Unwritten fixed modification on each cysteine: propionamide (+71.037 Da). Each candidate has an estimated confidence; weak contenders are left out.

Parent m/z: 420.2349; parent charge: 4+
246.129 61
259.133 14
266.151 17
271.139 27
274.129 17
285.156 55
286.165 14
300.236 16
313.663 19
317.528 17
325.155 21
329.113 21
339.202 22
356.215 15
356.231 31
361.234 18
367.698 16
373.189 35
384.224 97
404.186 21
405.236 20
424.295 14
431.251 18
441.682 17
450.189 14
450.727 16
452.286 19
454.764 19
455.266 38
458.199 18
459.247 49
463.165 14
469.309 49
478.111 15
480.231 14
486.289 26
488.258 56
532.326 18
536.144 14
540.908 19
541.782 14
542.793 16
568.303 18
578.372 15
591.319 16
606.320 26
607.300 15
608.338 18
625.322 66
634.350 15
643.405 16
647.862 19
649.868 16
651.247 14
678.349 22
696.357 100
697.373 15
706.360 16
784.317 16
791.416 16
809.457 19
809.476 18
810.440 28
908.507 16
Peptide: LGNVLVCVLAHHFGK (firm, 99%)
PTMs: only the fixed ones
Elemental formula: C77H124N22O18S
Error: -4.7 ppm
From protein: Hemoglobin subunit beta (HBB, P68871)
Species: Homo sapiens
Measured neutral mass: 1676.910 Da
Termini: one end was not made by the enzyme
Residues the ladder does not order: L1-N3, H12-K15
Peak annotations: {"y4+": 488.258, "y5+": 625.322, "y6+": 696.357, "y7+": 809.457, "y8+": 908.507, "y8++": 454.764, "y9++": 541.782, "y10++": 591.319, "y11++": 647.862, "b3+": 285.156, "b4+": 384.224, "b6-H2O+": 578.372, "a4+": 356.231, "internal-GNV": 271.139, "internal-VCV": 373.189, "internal-LAHH": 459.247}

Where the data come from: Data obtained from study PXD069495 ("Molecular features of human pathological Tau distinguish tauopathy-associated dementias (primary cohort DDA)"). The sample was sourced from Homo sapiens. Experimental condition: material: cerebral cortex; clinical group: chronic traumatic encephalopathy; extract: sarkosyl-insoluble fraction. Proteins were digested with trypsin. The data come from timsTOF Pro.